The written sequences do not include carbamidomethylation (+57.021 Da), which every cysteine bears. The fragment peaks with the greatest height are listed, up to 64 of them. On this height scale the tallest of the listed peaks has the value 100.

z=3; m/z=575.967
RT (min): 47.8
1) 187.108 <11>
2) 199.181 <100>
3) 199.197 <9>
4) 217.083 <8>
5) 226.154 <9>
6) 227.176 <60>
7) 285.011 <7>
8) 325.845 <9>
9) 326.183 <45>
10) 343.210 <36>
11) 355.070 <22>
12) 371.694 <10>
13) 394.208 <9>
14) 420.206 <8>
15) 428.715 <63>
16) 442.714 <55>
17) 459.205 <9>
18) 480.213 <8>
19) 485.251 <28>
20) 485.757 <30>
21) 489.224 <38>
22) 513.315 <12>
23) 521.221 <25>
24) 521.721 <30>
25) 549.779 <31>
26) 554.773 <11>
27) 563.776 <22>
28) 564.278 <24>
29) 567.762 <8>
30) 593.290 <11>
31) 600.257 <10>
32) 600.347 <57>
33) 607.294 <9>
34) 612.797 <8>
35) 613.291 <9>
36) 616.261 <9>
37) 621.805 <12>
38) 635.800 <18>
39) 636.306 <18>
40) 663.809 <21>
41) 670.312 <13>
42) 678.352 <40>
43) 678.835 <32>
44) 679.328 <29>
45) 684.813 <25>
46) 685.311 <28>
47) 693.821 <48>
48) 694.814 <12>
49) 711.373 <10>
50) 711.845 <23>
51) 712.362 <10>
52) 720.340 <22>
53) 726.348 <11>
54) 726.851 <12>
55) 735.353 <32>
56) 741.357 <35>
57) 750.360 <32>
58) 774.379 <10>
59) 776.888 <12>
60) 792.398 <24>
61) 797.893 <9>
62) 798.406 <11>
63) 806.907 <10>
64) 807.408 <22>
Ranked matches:
* LLIYAASNLESGIPAR and a calcium ion in place of two protons (+37.947 Da), position not fixed by the fragments | 40%
Precursor neutral mass: 1724.879 Da
Identified fragments: 343.210 y3; 513.315 y5; 600.347 y6; 693.821 y13^2+; 750.360 y14^2+; 806.907 y15^2+; 227.176 b2; 326.183 y3-17; 489.224 y9-17^2+; 567.762 y11-18^2+; 684.813 y13-18^2+; 685.311 y13-17^2+; 741.357 y14-18^2+; 797.893 y15-18^2+; 199.181 a2

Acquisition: Enzyme used for proteolysis: trypsin. How were the spectra acquired? On Q Exactive, using HCD.